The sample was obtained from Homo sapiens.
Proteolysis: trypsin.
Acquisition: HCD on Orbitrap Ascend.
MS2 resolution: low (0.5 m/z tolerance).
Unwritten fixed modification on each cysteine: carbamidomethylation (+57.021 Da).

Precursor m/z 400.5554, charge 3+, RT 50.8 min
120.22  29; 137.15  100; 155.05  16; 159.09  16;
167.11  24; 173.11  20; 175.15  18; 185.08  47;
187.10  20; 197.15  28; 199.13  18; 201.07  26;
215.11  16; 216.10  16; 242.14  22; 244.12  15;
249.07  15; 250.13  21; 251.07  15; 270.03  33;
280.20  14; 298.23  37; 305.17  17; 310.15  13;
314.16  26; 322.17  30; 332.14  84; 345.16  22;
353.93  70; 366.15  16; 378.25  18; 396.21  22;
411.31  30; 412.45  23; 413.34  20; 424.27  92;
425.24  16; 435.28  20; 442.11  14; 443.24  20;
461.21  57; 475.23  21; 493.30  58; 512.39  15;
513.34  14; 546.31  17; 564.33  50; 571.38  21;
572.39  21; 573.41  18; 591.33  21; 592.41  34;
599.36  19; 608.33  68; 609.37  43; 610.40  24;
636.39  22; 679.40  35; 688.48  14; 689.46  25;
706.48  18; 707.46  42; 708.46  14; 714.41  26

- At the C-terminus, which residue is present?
  Arginine, written R.

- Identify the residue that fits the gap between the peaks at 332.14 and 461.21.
  Difference 129.07, in line with glutamate (E) (residue mass 129.04).

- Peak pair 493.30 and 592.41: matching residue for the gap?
  The peaks are 99.11 apart, matching valine (V) with residue mass 99.07.

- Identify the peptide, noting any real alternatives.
  K[Label:13C(6)15N(2)]LQDVFEFR[Label:13C(6)15N(4)] [0.99]

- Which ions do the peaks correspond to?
  y(2)+ = 332.14 | y(4)+ = 608.33 | b(4)+ = 493.30 | y(3)+ = 461.21 | y(1)+ = 185.08 | y(5)+ = 707.46 | b(5)+ = 592.41 | Imm-F = 120.22 | y(2)-H2O+ = 314.16 | b(2)+ = 250.13 | y(3)-H2O+ = 443.24 | b(3)+ = 378.25 | y(5)+ 13C = 708.46

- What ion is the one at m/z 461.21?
  m/z 461.21 is y(3)+: the last 3 residues (EFR), charge 1+.

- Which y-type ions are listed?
  y1, y2, y3, y4 and y5.

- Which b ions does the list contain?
  b2, b3, b4 and b5.

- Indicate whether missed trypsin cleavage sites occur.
  None present.